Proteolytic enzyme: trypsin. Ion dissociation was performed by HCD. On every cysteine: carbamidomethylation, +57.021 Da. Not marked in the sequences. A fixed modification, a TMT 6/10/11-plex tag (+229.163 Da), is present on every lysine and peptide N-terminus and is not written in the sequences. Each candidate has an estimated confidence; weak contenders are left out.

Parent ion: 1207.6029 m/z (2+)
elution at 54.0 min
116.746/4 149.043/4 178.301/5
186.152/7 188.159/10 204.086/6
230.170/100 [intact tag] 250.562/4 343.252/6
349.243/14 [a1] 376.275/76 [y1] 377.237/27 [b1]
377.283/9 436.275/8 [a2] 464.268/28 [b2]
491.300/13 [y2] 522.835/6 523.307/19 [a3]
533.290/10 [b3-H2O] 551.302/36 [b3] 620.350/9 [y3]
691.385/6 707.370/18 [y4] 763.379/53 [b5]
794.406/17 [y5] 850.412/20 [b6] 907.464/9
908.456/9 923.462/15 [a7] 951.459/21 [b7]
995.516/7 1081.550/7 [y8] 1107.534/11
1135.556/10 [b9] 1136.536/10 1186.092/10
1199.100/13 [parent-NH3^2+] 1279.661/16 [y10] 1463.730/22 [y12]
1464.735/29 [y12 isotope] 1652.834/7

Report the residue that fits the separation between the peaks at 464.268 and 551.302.
The two peaks differ by 87.034; this matches serine (S), residue mass 87.032.

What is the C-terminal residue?
Lysine, K.

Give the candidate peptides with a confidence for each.
FSSPDSTPSPTSSLSSEDK - high

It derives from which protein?
Protein Daple (Ccdc88c, Q6VGS5, Mus musculus), residues 231 to 249.

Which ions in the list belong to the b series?
b1, b2, b3, b5, b6, b7 and b9.

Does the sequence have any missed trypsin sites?
None.